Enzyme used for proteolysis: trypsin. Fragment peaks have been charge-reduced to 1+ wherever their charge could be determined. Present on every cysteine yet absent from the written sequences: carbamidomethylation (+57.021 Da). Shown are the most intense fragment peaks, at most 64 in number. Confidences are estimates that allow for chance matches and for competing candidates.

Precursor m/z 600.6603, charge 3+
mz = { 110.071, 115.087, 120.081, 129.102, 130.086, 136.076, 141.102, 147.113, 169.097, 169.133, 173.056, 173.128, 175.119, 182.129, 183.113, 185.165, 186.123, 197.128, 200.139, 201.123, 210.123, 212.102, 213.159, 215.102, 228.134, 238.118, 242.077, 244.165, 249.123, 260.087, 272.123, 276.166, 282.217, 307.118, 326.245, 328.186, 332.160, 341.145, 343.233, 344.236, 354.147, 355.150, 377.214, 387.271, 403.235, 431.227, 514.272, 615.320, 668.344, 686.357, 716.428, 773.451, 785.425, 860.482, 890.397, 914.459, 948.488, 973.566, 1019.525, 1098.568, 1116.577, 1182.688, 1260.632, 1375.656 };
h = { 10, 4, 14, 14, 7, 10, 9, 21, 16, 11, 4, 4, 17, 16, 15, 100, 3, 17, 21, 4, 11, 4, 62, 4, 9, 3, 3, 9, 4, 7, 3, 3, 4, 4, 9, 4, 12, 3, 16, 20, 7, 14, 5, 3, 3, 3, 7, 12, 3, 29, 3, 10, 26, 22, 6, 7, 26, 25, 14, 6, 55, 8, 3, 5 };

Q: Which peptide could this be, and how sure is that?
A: LVLVDGSPAYVATHTTR (99%)

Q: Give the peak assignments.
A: 185.165 [a(2)], 213.159 [b(2)], 1116.577 [y(10)], 686.357 [y(6)], 785.425 [y(7)], 948.488 [y(8)], 175.119 [y(1)], 169.097 [internal-PA], 1019.525 [y(9)], 615.320 [y(5)], 332.160 [internal-PAY], 136.076 [imm(Y)], 110.071 [imm(H)], 326.245 [b(3)], 141.102 [internal-PA-28], 514.272 [y(4)], 260.087 [internal-DGS], 1098.568 [y(10)-18], 377.214 [y(3)], 1375.656 [y(13)], 215.102 [internal-VD], 328.186 [internal-LVD], 173.056 [internal-DG], 1260.632 [y(12)], 242.077 [internal-DGS-18], 276.166 [y(2)], 431.227 [internal-PAYV], 272.123 [internal-VDG], 668.344 [y(6)-18]

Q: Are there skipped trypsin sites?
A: No missed sites.

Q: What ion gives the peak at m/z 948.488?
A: m/z 948.488, ion y(8), the last 8 residues (YVATHTTR), charge 1+.